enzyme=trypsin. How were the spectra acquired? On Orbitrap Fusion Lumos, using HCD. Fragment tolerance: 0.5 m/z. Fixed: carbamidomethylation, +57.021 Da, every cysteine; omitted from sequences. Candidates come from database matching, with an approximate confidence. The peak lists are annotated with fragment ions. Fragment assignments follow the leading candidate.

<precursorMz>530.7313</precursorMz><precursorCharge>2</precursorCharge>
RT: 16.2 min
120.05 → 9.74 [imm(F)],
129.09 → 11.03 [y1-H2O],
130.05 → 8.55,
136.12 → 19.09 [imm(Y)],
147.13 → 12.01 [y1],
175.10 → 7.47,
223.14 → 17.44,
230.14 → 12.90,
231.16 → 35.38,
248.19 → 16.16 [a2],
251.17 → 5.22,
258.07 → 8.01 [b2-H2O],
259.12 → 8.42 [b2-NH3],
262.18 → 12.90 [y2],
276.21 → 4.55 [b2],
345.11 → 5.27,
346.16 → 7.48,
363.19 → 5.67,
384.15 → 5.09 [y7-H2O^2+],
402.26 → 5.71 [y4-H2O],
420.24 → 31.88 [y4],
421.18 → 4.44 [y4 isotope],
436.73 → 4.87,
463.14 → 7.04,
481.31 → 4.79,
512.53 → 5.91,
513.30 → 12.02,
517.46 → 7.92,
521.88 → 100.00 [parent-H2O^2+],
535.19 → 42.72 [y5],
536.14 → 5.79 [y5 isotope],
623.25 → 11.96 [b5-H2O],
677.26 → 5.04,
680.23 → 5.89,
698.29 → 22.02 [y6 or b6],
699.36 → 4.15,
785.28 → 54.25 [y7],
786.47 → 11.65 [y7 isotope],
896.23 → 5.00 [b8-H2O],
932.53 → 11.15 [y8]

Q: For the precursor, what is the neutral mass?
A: Neutral mass = 2 × (m/z − 1.00728) = 1059.448 Da.

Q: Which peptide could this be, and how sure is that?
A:
1. QFSYDGTDK | 99%

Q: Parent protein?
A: Pleckstrin homology-like domain family B member 2 (PHLDB2, Q86SQ0, Homo sapiens), residues 93 to 101.

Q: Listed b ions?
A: b2.

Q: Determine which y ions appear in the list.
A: y1, y2, y4, y5, y7 and y8.